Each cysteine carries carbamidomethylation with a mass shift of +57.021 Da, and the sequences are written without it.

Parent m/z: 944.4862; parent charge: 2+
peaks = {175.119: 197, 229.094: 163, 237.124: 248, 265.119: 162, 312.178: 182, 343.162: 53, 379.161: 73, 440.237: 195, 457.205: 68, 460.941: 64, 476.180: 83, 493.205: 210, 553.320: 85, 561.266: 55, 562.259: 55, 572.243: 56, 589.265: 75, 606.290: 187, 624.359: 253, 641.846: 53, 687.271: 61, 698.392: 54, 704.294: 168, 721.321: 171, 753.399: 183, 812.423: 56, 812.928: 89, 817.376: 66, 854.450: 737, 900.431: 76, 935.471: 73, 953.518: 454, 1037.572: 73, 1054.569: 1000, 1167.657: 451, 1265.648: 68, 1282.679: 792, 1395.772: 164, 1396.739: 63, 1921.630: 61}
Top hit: TYNNLDITVTQ[+0.9840]ALQHR - 0.99
Modified residues: deamidation on Q11
Share of listed intensity explained: 92%
Bond coverage: 14 of 15
Protein match: 5'-AMP-activated protein kinase subunit gamma-2 (PRKAG2, Q9UGJ0)
Position in protein: 486-501
Organism: Homo sapiens
Stretches of unproven order: T1-Y2
Peaks accounted for: y(1) 175.119, int NN 229.094, a(2) 237.124, b(2) 265.119, y(2) 312.178, int NLD 343.162, b(3) 379.161, y(3) 440.237, int NNLD 457.205, b(4)-NH3 476.180, b(4) 493.205, y(4) 553.320, b(5)-NH3 589.265, b(5) 606.290, y(5) 624.359, y(11)++ 641.846, y(12)++ 698.392, b(6)-NH3 704.294, b(6) 721.321, y(6) 753.399, y(14)++ 812.423, y(14)++ iso1 812.928, b(7)-NH3 817.376, y(7) 854.450, p-H2O++ 935.471, y(8) 953.518, y(9) 1054.569, y(10) 1167.657, y(11)-NH3 1265.648, y(11) 1282.679, y(12) 1395.772

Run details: Material from Homo sapiens was analysed. Digest: trypsin. The fragments were produced by HCD.